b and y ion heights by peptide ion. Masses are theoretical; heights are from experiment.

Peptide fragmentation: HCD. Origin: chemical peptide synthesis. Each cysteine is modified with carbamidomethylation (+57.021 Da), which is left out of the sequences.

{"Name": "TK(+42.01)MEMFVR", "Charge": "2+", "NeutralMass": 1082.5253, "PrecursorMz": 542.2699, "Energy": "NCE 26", "mz": [175.119,272.160,274.187,403.201,421.256,491.746,532.244,552.296,681.339,812.379,982.485], "y": [0.05,0.41,0.03,0.07,0.06,0.13,0.03,0.10,0.26,1.00,0.03], "ion": ["y1","b2","y2","b3","y3","y7++","b4","y4","y5","y6","y7"]}

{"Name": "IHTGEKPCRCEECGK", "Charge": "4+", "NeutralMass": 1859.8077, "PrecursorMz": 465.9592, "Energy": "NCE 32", "mz": [147.113,204.134,251.150,352.198,364.165,399.160,441.858,469.695,493.208,499.891,503.880,537.562,549.710,553.234,572.241,583.248,598.236,662.284,726.805,755.316,805.840,1195.465], "y": [0.06,0.06,0.41,0.04,0.09,0.18,0.05,0.02,0.04,0.01,0.14,0.77,0.13,0.03,0.04,0.31,1.00,0.13,0.05,0.13,0.10,0.03], "ion": ["y1","y2","b2","b3","y3","y9+++","y10+++","y7++","y4","b12+++","y12+++","y13+++","y8++","b13+++","b14+++","y14+++","y9++","y10++","y11++","y12++","y13++","y9"]}

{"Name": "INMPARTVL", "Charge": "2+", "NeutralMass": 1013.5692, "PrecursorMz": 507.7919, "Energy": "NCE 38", "mz": [132.102,228.134,328.708,359.175,488.319,559.356,656.409,784.413,787.449,901.492], "y": [0.05,0.52,0.09,0.01,0.02,0.10,1.00,0.01,0.31,0.23], "ion": ["y1","b2","y6++","b3","y4","y5","y6","b7","y7","y8"]}

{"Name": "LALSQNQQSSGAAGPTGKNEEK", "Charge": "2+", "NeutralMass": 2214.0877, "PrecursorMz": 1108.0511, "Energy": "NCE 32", "mz": [147.113,185.128,276.155,298.213,385.245,405.198,513.303,519.241,627.346,647.336,704.357,755.405,805.405,851.903,883.463,902.458,915.932,959.479,970.495,1015.991,1030.516,1034.998,1051.509,1101.553,1114.549,1158.575,1185.586,1245.607,1256.623,1313.644,1332.639,1460.698,1588.756,1702.799,1810.904,1917.890], "y": [0.02,0.22,0.09,0.13,0.09,0.09,0.07,0.26,0.11,0.09,0.26,0.11,0.04,0.13,0.09,0.35,0.09,1.00,0.09,0.26,0.43,0.02,0.09,0.13,0.02,0.30,0.07,0.26,0.04,0.04,0.52,0.17,0.09,0.15,0.02,0.04], "ion": ["y1","b2","y2","b3","b4","y3","b5","y4","b6","y5","y6","b7","y7","y17++","b8","y8","y18++","y9","b9","y20++","y10","b21++","y21++","y11","b11","y12","b12","y13","b13","b14","y14","y15","y16","y17","b19","y19"]}

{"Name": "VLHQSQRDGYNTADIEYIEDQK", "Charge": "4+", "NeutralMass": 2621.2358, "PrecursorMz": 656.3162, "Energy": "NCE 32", "mz": [147.113,213.160,275.171,350.219,390.198,398.198,478.277,511.262,519.241,565.309,592.794,632.325,649.815,700.339,735.858,793.371,795.388,849.913,914.435,924.431,964.496,1037.515,1152.542,1184.581,1223.579], "y": [0.14,0.04,0.18,0.18,0.13,0.03,0.05,0.04,0.31,0.03,0.14,0.32,0.34,0.19,0.07,1.00,0.41,0.10,0.13,0.23,0.03,0.03,0.08,0.03,0.03], "ion": ["y1","b2","y2","b3","y3","y6++","b4","b9++","y4","b5","b10++","y5","b11++","b12++","b13++","b14++","y6","b15++","b16++","y7","b8","y8","y9","b10","y10"]}

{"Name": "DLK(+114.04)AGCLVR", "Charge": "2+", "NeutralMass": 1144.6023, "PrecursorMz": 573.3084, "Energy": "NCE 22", "mz": [175.119,229.118,274.187,387.271,459.253,471.256,515.795,542.293,547.302,604.324,675.361,759.345,872.429,917.499,971.498], "y": [0.10,0.06,0.04,0.03,0.88,0.63,0.20,0.21,0.06,0.50,1.00,0.03,0.02,0.17,0.08], "ion": ["y1","b2","y2","y3","y7++","b3","y8++","b4","y4","y5","y6","b6","b7","y7","b8"]}

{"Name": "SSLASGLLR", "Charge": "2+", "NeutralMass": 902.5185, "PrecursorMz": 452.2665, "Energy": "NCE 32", "mz": [175.071,175.119,288.155,288.203,359.193,401.287,458.309,545.341,616.378,729.462,816.494], "y": [0.13,0.09,0.09,0.03,0.02,0.02,0.19,0.76,1.00,0.29,0.02], "ion": ["b2","y1","b3","y2","b4","y3","y4","y5","y6","y7","y8"]}

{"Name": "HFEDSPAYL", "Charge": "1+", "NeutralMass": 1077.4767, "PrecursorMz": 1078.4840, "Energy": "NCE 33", "mz": [285.135,295.165,414.177,463.255,529.204,616.236,713.289,784.326,947.389], "y": [1.00,0.10,0.18,0.15,0.38,0.45,0.07,0.18,0.13], "ion": ["b2","y2","b3","y4","b4","b5","b6","b7","b8"]}

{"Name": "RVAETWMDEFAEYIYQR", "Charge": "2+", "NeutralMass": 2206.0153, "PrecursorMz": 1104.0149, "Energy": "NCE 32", "mz": [175.119,456.257,742.388,989.451,1089.536,1218.579,1465.642], "y": [0.50,0.17,0.33,1.00,0.17,0.83,0.33], "ion": ["y1","b4","y5","b8","y8","y9","b12"]}

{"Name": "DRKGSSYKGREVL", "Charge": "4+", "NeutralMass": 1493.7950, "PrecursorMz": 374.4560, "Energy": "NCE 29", "mz": [132.102,229.130,231.170,272.135,272.646,308.163,316.162,351.219,379.204,397.693,400.230,422.218,432.751,455.241,457.252,460.597,461.741,476.267,516.314,519.783,544.284,548.293,573.336,631.316,632.823,701.430,794.379], "y": [0.56,0.09,0.05,0.09,0.05,0.05,0.05,0.07,0.12,0.05,0.12,1.00,0.09,0.81,0.05,0.07,0.09,0.16,0.02,0.14,0.02,0.12,0.44,0.05,0.12,0.07,0.05], "ion": ["y1","b4++","y2","b2","b5++","b8+++","b6++","y6++","b10+++","b7++","b3","b11+++","y7++","b12+++","b4","y12+++","b8++","y8++","y4","y9++","b5","y10++","y5","b6","b11++","y6","b7"]}

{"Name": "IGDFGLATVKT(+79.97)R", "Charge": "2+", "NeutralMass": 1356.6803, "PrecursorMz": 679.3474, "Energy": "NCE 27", "mz": [171.113,175.119,286.140,356.133,433.208,463.247,490.230,536.781,583.296,594.295,603.314,622.805,674.351,684.344,755.381,868.465,874.467,925.487,1002.562,1072.555,1187.582,1244.604], "y": [0.14,0.42,0.79,0.05,0.17,0.12,0.69,0.54,0.28,0.24,0.44,0.48,0.31,0.77,1.00,0.24,0.26,0.81,0.56,0.22,0.09,0.09], "ion": ["b2","y1","b3","y2","b4","y8++","b5","y9++","y4","y10++","b6","y11++","b7","y5","y6","y7","b9","y8","b10","y9","y10","y11"]}

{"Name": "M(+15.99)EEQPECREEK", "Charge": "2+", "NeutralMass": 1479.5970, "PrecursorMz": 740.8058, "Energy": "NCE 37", "mz": [147.113,277.085,406.128,474.216,721.330,947.425,1075.484,1204.526], "y": [0.12,0.33,0.29,0.10,0.10,1.00,0.21,0.14], "ion": ["y1","b2","b3","y7++","y5","y7","y8","y9"]}

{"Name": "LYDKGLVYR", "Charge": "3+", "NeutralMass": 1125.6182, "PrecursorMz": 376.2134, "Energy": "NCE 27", "mz": [175.119,277.155,338.182,368.229,425.743,437.251,507.274,550.335,577.298,607.356,690.382,735.451,850.478], "y": [0.29,0.02,0.24,0.38,0.40,0.32,0.98,0.13,0.06,1.00,0.02,0.22,0.13], "ion": ["y1","b2","y2","y6++","y7++","y3","y8++","y4","b5","y5","b6","y6","y7"]}